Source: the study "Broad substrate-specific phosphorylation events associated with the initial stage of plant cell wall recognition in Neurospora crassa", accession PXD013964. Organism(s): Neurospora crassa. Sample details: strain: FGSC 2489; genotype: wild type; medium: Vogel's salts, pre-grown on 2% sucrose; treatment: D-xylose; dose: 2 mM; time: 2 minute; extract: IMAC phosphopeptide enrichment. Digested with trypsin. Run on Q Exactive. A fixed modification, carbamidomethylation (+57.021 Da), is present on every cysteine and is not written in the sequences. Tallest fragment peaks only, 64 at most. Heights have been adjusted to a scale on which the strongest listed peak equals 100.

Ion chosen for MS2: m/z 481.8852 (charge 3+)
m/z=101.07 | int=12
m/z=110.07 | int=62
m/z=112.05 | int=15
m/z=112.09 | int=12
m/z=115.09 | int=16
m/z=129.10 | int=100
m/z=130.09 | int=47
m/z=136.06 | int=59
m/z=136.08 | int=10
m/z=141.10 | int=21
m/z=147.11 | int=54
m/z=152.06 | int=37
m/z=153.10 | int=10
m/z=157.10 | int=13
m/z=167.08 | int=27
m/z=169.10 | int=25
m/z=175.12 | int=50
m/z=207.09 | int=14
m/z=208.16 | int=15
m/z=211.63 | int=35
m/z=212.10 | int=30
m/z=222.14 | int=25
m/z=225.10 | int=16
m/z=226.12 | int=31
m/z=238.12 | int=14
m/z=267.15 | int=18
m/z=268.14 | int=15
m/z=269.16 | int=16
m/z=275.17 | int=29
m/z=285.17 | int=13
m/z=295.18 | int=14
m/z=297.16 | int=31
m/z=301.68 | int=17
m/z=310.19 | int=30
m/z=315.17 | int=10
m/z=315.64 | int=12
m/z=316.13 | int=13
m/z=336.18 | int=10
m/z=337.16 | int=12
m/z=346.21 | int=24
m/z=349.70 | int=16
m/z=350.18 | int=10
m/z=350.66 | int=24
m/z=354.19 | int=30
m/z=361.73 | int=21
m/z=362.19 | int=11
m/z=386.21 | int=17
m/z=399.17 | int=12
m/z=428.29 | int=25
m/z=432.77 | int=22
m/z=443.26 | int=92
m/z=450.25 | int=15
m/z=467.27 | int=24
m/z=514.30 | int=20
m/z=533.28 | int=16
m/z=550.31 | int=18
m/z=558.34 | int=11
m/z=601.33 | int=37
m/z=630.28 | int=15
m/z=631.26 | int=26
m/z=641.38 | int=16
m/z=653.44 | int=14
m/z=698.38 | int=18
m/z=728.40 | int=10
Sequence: QRS[Phospho]IT[Phospho]PSAPAGAK (confidence 99%)
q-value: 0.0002; Protein match: SPT2-domain-containing protein (NCU00980, Q7SGE2); Neutral mass: 1442.634 Da; Stretches of unproven order: Q1-R2, S3-T5, G11-A12
Marked peaks:
| m/z | ion |
|---|---|
| 101.07 | a1 |
| 112.09 | immonium R-17 |
| 129.10 | y1-18 |
| 130.09 | y1-17 |
| 147.11 | y1 |
| 222.14 | y5^2 |
| 226.12 | internal-PAG |
| 268.14 | b2-17 |
| 275.17 | y3 |
| 285.17 | b2 |
| 297.16 | internal-APAG |
| 346.21 | y4 |
| 349.70 | y8^2 |
| 354.19 | b3-98 |
| 443.26 | y5 |
| 467.27 | b4-98 |
| 514.30 | y6 |
| 601.33 | y7 |
| 698.38 | y8 |